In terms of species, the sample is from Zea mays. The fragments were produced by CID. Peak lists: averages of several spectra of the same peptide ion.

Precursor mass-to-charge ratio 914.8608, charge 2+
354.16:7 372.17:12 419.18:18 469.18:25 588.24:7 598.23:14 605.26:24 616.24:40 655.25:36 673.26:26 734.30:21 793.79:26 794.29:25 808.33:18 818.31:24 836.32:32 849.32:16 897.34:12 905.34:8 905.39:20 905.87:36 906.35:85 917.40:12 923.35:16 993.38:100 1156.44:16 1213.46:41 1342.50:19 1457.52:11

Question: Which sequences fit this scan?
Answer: ELEDEGYSGDEWEDR
How sure: confident, 99%
Alternative assignments: none

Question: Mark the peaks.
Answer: 354.16 b3-H2O+, 372.17 b3+, 419.18 y3+, 469.18 b4-H2O+, 588.24 y4-NH3+, 598.23 b5-H2O+, 605.26 y4+, 616.24 b5+, 655.25 b6-H2O+, 673.26 b6+, 734.30 y5+, 808.33 a7+, 818.31 b7-H2O+, 836.32 b7+, 849.32 y6+, 905.34 b8-H2O+, 906.35 y7+, 923.35 b8+, 993.38 y8+, 1156.44 y9+, 1213.46 y10+, 1342.50 y11+, 1457.52 y12+

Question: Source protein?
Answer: DNA-directed RNA polymerase subunit beta' (rpoC1, P16024), residues 221 to 235.